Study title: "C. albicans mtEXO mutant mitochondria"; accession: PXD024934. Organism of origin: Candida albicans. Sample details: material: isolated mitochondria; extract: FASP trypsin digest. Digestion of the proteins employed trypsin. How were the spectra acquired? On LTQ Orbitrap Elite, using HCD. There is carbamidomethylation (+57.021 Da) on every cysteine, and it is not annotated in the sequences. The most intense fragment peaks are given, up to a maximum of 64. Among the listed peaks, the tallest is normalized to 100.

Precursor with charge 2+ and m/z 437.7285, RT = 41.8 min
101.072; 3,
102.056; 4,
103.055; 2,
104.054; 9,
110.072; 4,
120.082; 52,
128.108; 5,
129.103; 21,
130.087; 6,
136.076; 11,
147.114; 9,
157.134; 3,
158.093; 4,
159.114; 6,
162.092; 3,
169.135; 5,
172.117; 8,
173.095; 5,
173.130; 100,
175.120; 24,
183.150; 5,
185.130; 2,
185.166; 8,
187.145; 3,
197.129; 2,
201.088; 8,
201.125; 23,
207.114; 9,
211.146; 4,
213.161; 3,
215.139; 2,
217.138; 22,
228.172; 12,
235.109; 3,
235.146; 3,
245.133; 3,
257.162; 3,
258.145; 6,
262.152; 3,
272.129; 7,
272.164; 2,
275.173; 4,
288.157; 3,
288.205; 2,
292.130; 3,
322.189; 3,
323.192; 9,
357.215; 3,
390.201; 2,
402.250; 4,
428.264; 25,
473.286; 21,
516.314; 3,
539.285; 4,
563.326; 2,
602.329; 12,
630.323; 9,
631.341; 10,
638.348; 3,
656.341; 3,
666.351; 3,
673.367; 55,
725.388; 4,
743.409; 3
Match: MLSDPVGR
Confidence in the match: strong, 95%
Modified residues: none
Elemental formula: C36H63N11O12S
Calculated mass: 873.4378 Da
Precursor error: +5.3 ppm
Share of listed intensity explained: 16%
Bond coverage: 4 of 7
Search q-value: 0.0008
From protein: Ubiquinone biosynthesis protein COQ4, mitochondrial (COQ4, Q5AI44)
Organism: Candida albicans
Neutral mass: 873.442 Da
Fragment assignments: 104.05 = M immonium; 158.09 = y1-NH3; 175.12 = y1; 217.14 = a2; 245.13 = b2; 428.26 = y4; 630.32 = y6; 743.41 = y7